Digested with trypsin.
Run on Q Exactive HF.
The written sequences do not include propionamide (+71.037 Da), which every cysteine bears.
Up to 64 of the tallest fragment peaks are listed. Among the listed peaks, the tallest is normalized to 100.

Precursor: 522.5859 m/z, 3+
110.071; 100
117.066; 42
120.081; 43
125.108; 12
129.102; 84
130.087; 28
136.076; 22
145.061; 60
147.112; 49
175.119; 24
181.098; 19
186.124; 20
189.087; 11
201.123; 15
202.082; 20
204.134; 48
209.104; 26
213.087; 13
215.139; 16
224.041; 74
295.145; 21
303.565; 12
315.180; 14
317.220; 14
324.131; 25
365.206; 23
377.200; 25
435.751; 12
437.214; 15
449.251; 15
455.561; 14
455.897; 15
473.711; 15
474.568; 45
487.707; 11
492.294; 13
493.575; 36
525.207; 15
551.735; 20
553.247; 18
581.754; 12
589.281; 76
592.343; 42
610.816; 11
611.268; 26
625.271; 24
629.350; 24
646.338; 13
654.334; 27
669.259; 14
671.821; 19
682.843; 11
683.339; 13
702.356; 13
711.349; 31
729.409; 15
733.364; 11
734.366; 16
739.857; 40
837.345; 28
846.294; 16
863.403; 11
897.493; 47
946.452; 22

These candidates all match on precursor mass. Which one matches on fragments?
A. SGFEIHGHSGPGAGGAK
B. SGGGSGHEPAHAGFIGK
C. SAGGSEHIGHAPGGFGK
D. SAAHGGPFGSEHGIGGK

B fits best. Match counts for b and y ions: 4 for A, 20 for B, 3 for C and 3 for D.

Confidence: 99%
Peaks accounted for: 110.071 imm H, 129.102 y1-H2O, 145.061 b2, 147.112 y1, 204.134 y2, 897.493 y9, 474.568 y15 3+, 120.081 imm F, 117.066 a2, 592.343 y6, 739.857 y16 2+, 493.575 y16 3+, 711.349 y15 2+, 130.087 y1-NH3, 837.345 b10, 654.334 y13 2+, 209.104 int(AH), 324.131 int(GHE), 625.271 b14 2+, 365.206 y7 2+, 186.124 y2-H2O, 551.735 b13 2+, 202.082 b3, 455.897 y14 3+ isotope, 729.409 y7, 449.251 y9 2+, 669.259 b8, 455.561 y14 3+, 317.220 y3, 683.339 y14 2+ isotope, 682.843 y14 2+, 487.707 b11 2+, 610.816 y12 2+